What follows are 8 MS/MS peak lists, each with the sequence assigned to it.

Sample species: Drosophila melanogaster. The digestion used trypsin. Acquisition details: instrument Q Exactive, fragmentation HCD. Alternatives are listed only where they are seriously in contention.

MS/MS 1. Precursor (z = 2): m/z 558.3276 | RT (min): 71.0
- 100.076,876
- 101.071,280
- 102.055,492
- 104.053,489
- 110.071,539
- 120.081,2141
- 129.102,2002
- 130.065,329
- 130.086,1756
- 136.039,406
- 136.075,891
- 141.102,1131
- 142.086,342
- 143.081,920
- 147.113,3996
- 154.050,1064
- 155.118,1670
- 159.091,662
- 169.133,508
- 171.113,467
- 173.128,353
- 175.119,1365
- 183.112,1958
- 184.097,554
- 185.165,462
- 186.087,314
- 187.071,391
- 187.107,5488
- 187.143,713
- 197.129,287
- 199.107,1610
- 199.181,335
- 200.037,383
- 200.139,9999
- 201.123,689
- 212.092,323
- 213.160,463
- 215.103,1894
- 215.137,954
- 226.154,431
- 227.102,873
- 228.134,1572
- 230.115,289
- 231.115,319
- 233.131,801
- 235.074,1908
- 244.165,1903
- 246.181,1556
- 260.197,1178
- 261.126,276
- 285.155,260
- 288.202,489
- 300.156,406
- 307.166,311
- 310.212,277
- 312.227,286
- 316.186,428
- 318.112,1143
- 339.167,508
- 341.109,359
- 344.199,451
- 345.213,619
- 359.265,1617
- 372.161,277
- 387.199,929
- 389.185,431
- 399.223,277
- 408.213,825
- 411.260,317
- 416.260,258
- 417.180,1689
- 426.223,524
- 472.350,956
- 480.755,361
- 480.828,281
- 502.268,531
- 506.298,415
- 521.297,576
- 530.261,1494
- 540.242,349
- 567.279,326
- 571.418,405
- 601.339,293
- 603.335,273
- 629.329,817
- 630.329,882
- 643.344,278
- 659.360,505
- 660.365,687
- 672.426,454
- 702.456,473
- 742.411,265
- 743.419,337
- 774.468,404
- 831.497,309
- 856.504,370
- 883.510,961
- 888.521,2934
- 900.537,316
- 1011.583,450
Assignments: 147.113 [y(1) +K], 260.197 [y(2) +L], 359.265 [y(3) +V], 472.350 [y(4) +L], 571.418 [y(5) +V], 702.456 [y(6) +M], 831.497 [y(7) +E], 888.521 [y(8) +G], 228.134 [b(2) +NI], 285.155 [b(3) +G], 129.102 [y(1)-H2O], 130.086 [y(1)-NH3], 200.139 [a(2)], 300.156 [internal IGE], 312.227 [internal VLV], 318.112 [internal GEM], 344.199 [internal MVL], 417.180 [internal GEMV], 102.055 [E immonium], 104.053 [M immonium]
Possible sequences:
* NIGEMVLVLK, firm

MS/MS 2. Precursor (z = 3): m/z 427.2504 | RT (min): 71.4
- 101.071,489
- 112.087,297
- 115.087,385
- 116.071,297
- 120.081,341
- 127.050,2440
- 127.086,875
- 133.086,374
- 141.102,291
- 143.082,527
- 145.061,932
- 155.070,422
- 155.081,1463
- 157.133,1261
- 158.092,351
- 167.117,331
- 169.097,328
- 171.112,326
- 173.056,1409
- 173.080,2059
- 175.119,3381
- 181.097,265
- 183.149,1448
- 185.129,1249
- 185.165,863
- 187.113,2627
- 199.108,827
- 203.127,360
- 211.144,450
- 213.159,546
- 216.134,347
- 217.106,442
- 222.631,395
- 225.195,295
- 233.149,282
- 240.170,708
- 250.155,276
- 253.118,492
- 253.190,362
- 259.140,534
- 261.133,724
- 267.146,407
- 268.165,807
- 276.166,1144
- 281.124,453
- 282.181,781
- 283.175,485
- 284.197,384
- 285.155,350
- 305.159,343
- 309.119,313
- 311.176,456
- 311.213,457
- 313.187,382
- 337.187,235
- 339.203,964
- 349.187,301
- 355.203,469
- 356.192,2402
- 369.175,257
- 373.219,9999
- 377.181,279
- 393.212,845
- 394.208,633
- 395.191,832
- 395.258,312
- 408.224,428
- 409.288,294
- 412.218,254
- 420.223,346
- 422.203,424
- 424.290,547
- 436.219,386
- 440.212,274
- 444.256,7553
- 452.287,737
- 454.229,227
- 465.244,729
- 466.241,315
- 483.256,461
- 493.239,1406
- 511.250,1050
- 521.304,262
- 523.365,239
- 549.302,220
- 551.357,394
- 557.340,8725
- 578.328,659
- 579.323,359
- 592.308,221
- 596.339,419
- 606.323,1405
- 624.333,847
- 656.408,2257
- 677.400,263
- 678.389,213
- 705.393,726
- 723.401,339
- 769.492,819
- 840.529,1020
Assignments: 175.119 [y(1) +R], 276.166 [y(2) +T], 373.219 [y(3) +P], 187.113 [y(3)(2+)], 444.256 [y(4) +A], 222.631 [y(4)(2+)], 557.340 [y(5) +L], 656.408 [y(6) +V], 769.492 [y(7) +L], 840.529 [y(8) +A], 173.056 [b(2) +GD], 440.212 [b(5) +GPI], 511.250 [b(6) +A], 624.333 [b(7) +L], 723.401 [b(8) +V], 158.092 [y(1)-NH3], 259.140 [y(2)-NH3], 356.192 [y(3)-NH3], 309.119 [b(4)-H2O], 422.203 [b(5)-H2O], 493.239 [b(6)-H2O], 606.323 [b(7)-H2O], 705.393 [b(8)-H2O], 145.061 [a(2)], 412.218 [a(5)], 483.256 [a(6)], 596.339 [a(7)], 127.086 [internal GP-CO], 141.102 [internal AP-CO], 155.081 [internal GP], 157.133 [internal IA-CO], 169.097 [internal AP], 171.112 [internal PT-CO], 181.097 [internal PT-H2O], 183.149 [internal PI-CO], 185.129 [internal IA], 185.165 [internal LV-CO], 199.108 [internal PT], 211.144 [internal PI], 213.159 [internal LV], 268.165 [internal GPI], 282.181 [internal PIA], 284.197 [internal ALV], 339.203 [internal GPIA], 112.087 [R-NH3 immonium]
Possible sequences:
* GDGPIALVLAPTR, firm

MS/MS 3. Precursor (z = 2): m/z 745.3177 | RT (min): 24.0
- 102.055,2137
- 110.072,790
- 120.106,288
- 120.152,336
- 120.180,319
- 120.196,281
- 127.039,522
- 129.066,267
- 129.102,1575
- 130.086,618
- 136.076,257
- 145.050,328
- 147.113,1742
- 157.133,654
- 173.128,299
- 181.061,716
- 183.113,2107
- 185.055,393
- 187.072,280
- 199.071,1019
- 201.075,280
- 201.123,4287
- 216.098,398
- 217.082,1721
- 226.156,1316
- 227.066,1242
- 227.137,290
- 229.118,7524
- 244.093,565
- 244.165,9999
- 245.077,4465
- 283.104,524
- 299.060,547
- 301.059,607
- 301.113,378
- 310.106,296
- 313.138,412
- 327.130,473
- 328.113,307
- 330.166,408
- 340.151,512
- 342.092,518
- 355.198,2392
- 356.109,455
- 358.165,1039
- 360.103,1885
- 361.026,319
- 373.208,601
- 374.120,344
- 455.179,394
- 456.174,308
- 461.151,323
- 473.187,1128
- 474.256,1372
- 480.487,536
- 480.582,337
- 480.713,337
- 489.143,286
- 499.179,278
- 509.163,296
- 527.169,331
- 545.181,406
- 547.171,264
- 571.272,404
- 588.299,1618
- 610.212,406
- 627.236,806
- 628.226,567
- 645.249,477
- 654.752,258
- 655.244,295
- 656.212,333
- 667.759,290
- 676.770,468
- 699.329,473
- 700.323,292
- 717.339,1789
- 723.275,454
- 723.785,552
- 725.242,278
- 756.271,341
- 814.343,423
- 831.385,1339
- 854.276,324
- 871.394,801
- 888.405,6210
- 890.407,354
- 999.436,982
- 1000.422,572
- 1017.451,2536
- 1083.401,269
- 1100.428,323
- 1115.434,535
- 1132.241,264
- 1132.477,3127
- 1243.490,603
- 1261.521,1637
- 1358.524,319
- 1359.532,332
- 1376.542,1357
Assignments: 147.113 [y(1) +K], 244.165 [y(2) +P], 373.208 [y(3) +E], 474.256 [y(4) +T], 588.299 [y(5) +N], 717.339 [y(6) +E], 831.385 [y(7) +N], 888.405 [y(8) +G], 1017.451 [y(9) +E], 1132.477 [y(10) +D], 1261.521 [y(11) +E], 1376.542 [y(12) +D], 229.118 [b(2) +LD], 358.165 [b(3) +E], 473.187 [b(4) +D], 129.102 [y(1)-H2O], 130.086 [y(1)-NH3], 226.156 [y(2)-H2O], 227.137 [y(2)-NH3], 355.198 [y(3)-H2O], 571.272 [y(5)-NH3], 699.329 [y(6)-H2O], 999.436 [y(9)-H2O], 1000.422 [y(9)-NH3], 1358.524 [y(12)-H2O], 340.151 [b(3)-H2O], 455.179 [b(4)-H2O], 756.271 [b(7)-NH3], 201.123 [a(2)], 330.166 [a(3)], 187.072 [internal EG], 216.098 [internal NT], 217.082 [internal DE-CO], 227.066 [internal DE-H2O], 244.093 [internal NE], 245.077 [internal DE], 283.104 [internal EGN-H2O], 301.113 [internal EGN], 342.092 [internal DED-H2O], 356.109 [internal EDE-H2O], 360.103 [internal DED], 374.120 [internal EDE], 489.143 [internal DEDE], 102.055 [E immonium], 1359.532 [y(12)-H2O+i]
Possible sequences:
* LDEDEGNENTEPK, firm

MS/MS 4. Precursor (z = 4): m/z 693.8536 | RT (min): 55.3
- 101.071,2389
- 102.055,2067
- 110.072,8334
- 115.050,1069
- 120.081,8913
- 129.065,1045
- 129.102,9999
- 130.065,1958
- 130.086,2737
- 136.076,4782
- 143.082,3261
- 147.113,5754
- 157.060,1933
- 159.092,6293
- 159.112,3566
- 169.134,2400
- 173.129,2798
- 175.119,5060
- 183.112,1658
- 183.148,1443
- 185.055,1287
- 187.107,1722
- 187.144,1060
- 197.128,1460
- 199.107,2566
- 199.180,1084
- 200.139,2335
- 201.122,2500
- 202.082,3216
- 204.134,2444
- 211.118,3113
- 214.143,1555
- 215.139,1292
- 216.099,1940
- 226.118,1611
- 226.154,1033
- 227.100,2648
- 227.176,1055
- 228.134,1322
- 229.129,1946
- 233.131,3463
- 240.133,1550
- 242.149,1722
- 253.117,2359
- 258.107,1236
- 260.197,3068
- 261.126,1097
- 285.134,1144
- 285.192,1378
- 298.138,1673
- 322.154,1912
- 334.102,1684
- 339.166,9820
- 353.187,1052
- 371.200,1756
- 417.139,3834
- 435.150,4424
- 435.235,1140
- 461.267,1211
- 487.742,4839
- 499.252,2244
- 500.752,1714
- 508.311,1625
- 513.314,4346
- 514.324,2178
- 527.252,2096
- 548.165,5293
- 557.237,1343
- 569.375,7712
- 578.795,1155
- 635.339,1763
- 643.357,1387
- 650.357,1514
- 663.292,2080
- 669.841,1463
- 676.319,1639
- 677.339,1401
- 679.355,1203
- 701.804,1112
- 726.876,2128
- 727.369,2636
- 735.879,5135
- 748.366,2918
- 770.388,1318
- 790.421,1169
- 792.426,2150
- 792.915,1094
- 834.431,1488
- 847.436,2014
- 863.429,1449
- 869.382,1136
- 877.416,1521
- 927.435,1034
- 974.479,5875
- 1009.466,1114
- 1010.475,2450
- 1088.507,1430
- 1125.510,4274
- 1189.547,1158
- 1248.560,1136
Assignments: 147.113 [y(1) +K], 204.134 [y(2) +G], 461.267 [y(4) +KE], 677.339 [y(6) +TD], 748.366 [y(7) +A], 877.416 [y(8) +E], 974.479 [y(9) +P], 487.742 [y(9)(2+)], 1088.507 [y(10) +N], 1189.547 [y(11) +T], 863.429 [b(7)], 500.752 [b(8)(2+) +H], 578.795 [b(10)(2+) +VG], 635.339 [b(11)(2+) +I], 735.879 [b(13)(2+) +SN], 792.426 [b(14)(2+) +L], 129.102 [y(1)-H2O], 130.086 [y(1)-NH3], 187.107 [y(2)-NH3], 226.118 [b(2)-NH3], 669.841 [b(12)-H2O(2+)], 726.876 [b(13)-H2O(2+)], 727.369 [b(13)-NH3(2+)], 834.431 [b(15)-NH3(2+)], 298.138 [internal PEA], 102.055 [E immonium], 110.072 [H immonium], 120.081 [F immonium]
Possible sequences:
* KNM[+15.9949]VFNLHVGISNLTNPEATDKEGK, firm

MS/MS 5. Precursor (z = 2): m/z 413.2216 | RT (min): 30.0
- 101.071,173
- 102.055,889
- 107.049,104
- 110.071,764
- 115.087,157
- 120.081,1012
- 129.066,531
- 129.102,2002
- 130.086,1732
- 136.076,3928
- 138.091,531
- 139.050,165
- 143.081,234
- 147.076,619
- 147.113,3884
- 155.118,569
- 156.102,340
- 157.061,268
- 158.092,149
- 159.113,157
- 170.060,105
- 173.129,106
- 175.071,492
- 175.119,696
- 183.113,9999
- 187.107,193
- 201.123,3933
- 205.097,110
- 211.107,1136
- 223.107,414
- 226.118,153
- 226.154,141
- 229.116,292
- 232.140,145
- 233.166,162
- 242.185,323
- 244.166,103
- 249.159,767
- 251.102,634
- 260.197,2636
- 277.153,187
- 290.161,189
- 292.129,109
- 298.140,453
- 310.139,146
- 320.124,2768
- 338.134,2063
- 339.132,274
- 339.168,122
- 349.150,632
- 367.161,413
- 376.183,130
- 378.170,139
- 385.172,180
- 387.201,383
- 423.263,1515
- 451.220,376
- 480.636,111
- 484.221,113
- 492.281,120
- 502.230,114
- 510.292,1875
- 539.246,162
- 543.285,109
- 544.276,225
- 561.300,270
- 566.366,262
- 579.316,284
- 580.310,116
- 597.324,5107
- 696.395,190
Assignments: 147.113 [y(1) +K], 260.197 [y(2) +I], 423.263 [y(3) +Y], 510.292 [y(4) +S], 597.324 [y(5) +S], 696.395 [y(6) +V], 229.116 [b(2) +EV], 129.102 [y(1)-H2O], 130.086 [y(1)-NH3], 242.185 [y(2)-H2O], 492.281 [y(4)-H2O], 579.316 [y(5)-H2O], 290.161 [y(5)-H2O(2+)], 211.107 [b(2)-H2O], 298.140 [b(3)-H2O], 385.172 [b(4)-H2O], 102.055 [a(1)], 201.123 [a(2)], 147.076 [internal SS-CO], 157.061 [internal SS-H2O], 159.113 [internal VS-CO], 175.071 [internal SS], 187.107 [internal VS], 223.107 [internal SY-CO], 249.159 [internal YI-CO], 251.102 [internal SY], 277.153 [internal YI], 320.124 [internal SSY-H2O], 338.134 [internal SSY], 451.220 [internal SSYI], 136.076 [Y immonium]
Possible sequences:
* EVSSYIK, firm

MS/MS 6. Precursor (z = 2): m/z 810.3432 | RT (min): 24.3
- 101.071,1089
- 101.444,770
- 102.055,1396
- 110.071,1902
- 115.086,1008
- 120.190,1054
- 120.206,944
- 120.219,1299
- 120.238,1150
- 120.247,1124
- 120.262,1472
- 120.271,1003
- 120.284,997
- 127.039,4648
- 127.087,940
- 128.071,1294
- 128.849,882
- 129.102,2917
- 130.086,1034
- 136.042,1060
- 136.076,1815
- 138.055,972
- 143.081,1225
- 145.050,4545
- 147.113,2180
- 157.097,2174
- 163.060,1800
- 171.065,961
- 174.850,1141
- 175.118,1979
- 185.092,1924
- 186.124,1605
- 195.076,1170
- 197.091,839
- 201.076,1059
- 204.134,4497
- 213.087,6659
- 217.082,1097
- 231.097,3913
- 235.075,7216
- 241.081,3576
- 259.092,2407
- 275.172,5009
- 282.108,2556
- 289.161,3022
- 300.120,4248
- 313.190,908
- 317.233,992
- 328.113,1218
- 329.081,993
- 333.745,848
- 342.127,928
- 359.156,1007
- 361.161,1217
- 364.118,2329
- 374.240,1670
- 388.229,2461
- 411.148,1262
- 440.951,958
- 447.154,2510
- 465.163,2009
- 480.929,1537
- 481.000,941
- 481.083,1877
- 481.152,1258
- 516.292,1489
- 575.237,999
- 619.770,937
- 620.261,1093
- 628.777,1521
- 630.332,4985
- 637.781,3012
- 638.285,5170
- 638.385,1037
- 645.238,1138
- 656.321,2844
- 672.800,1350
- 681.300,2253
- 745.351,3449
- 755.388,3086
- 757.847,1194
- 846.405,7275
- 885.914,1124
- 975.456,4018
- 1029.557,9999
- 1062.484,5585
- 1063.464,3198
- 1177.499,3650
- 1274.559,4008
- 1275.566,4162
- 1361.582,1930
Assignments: 175.118 [y(1) +R], 289.161 [y(2) +N], 388.229 [y(3) +V], 516.292 [y(4) +Q], 630.332 [y(5) +N], 745.351 [y(6) +D], 846.405 [y(7) +T], 975.456 [y(8) +E], 1062.484 [y(9) +S], 1177.499 [y(10) +D], 1274.559 [y(11) +P], 637.781 [y(11)(2+)], 1361.582 [y(12) +S], 681.300 [y(12)(2+)], 259.092 [b(2) +EE], 645.238 [b(6)], 628.777 [y(11)-H2O(2+)], 241.081 [b(2)-H2O], 328.113 [b(3)-H2O], 102.055 [a(1)], 231.097 [a(2)], 282.108 [internal SPD-H2O], 300.120 [internal SPD], 101.071 [Q immonium], 1275.566 [y(11)+i]
Possible sequences:
* EESPDSETDNQVNR, firm

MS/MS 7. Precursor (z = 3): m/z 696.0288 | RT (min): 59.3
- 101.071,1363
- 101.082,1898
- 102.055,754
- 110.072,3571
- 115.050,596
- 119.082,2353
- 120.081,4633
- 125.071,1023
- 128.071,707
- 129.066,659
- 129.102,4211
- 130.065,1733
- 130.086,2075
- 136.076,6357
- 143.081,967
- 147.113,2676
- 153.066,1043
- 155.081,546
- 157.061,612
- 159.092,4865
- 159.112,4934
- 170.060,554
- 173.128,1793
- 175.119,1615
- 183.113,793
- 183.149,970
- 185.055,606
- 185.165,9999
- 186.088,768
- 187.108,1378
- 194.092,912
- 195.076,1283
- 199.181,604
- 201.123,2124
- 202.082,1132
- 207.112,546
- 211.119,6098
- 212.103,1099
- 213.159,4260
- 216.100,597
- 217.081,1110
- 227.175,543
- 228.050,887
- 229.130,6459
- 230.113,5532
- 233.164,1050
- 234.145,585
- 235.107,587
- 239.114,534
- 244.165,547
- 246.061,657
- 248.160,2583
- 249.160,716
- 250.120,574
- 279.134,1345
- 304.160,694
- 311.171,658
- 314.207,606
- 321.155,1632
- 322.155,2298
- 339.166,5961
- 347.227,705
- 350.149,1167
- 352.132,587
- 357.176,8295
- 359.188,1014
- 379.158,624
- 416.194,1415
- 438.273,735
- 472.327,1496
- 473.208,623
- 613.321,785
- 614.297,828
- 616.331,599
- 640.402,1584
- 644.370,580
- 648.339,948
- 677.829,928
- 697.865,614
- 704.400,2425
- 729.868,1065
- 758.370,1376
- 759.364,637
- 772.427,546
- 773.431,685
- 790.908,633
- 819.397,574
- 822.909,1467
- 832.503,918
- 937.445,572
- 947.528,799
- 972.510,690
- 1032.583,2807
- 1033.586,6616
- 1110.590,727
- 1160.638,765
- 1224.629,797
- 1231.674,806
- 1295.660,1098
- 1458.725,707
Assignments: 147.113 [y(1) +K], 248.160 [y(2) +T], 347.227 [y(3) +V], 704.400 [y(6) +PM[+15.9949]L], 832.503 [y(7) +K], 947.528 [y(8) +D], 1110.590 [y(9) +Y], 1224.629 [y(10) +N], 1295.660 [y(11) +A], 648.339 [y(11)(2+)], 1458.725 [y(12) +Y], 729.868 [y(12)(2+)], 822.909 [y(13)(2+) +W], 213.159 [b(2) +IV], 314.207 [b(3) +T], 129.102 [y(1)-H2O], 130.086 [y(1)-NH3], 640.402 [y(6)-CH4SO], 1160.638 [y(10)-CH4SO], 1231.674 [y(11)-CH4SO], 697.865 [y(12)-CH4SO(2+)], 790.908 [y(13)-CH4SO(2+)], 185.165 [a(2)], 416.194 [internal TQW], 101.071 [Q immonium], 136.076 [Y immonium], 159.092 [W immonium]
Possible sequences:
* IVTQWYANYDKPM[+15.9949]LVTK, firm

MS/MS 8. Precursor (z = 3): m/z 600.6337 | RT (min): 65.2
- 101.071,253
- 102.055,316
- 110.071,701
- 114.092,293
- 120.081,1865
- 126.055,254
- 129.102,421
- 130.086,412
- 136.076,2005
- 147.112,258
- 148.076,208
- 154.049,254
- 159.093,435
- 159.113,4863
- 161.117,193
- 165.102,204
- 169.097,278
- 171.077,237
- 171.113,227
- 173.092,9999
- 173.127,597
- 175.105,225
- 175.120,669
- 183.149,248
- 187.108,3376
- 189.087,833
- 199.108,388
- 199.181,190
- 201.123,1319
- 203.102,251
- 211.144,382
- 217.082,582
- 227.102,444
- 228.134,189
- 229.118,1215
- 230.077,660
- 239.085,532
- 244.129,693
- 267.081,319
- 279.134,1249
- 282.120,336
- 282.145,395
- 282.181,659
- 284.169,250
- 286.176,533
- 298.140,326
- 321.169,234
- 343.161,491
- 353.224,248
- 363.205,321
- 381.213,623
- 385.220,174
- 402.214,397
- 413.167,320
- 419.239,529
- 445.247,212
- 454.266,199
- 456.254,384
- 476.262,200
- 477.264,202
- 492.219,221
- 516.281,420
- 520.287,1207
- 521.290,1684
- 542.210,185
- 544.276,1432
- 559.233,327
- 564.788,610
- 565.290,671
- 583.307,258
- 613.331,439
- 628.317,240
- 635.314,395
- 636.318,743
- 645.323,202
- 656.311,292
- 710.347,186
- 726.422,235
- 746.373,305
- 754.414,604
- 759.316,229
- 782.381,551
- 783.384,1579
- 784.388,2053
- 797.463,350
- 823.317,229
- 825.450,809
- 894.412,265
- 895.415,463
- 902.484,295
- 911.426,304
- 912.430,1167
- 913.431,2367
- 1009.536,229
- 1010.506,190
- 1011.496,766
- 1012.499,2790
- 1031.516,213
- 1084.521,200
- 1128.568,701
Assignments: 147.112 [y(1) +K], 284.169 [y(2) +H], 385.220 [y(3) +T], 456.254 [y(4) +A], 1031.516 [y(9)], 1128.568 [y(10) +P], 564.788 [y(10)(2+)], 217.082 [b(2) +SE], 559.233 [b(5) +DNL], 129.102 [y(1)-H2O], 130.086 [y(1)-NH3], 542.210 [b(5)-NH3], 189.087 [a(2)], 102.055 [E immonium], 110.071 [H immonium], 120.081 [F immonium], 565.290 [y(10)(2+)+i]
Possible sequences:
* SEDNLIPEADFIATHK, good